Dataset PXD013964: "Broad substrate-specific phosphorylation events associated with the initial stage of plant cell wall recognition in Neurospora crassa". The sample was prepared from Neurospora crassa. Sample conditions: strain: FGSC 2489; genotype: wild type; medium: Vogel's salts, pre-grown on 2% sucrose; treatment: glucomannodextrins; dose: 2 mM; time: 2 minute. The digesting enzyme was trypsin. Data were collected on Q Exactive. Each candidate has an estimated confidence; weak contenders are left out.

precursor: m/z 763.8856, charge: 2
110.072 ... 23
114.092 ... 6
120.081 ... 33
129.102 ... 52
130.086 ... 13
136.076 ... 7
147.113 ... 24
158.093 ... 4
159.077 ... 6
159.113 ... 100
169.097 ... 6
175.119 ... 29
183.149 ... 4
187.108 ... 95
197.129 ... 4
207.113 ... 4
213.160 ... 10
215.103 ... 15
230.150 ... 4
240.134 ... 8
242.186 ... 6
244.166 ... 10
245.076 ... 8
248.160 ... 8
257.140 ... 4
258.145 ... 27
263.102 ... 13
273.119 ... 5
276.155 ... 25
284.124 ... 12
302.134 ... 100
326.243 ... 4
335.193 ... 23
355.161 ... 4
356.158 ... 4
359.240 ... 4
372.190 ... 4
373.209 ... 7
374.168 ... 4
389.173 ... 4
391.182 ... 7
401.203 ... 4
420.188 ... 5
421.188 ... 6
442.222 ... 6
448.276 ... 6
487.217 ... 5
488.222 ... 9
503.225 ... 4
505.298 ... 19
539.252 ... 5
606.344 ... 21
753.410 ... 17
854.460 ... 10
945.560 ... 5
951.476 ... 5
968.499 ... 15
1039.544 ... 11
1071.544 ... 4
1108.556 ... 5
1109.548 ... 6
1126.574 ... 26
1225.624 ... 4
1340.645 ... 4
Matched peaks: 147.113 is y1, 248.160 is y2, 335.193 is y3, 448.276 is y4, 505.298 is y5, 606.344 is y6, 753.410 is y7, 854.460 is y8, 968.499 is y9, 1039.544 is y10, 1126.574 is y11, 1225.624 is y12, 187.108 is b2, 302.134 is b3, 401.203 is b4, 129.102 is y1-18, 130.086 is y1-17, 230.150 is y2-18, 951.476 is y9-17, 1108.556 is y11-18, 1109.548 is y11-17, 169.097 is b2-18, 284.124 is b3-18, 159.113 is a2, 373.209 is a4, 159.077 is internal SA, 215.103 is internal VD, 240.134 is internal VSA-18, 258.145 is internal VSA, 273.119 is internal SAN, 372.190 is internal VSAN, 374.168 is internal SANT, 120.081 is Imm-F
Proposed sequence: SVDVSANTFTGLSTK
Estimated confidence: 0.99
PTMs: none | Molecular formula: C65H107N17O25 | Precursor error: -3.8 ppm | Share of listed intensity explained: 75% | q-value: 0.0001 | Protein: WD repeat containing protein 2 (NCU03944, Q7RZB7) | Location: 394-408 | Taxon: Neurospora crassa | Observed mass: 1525.757 Da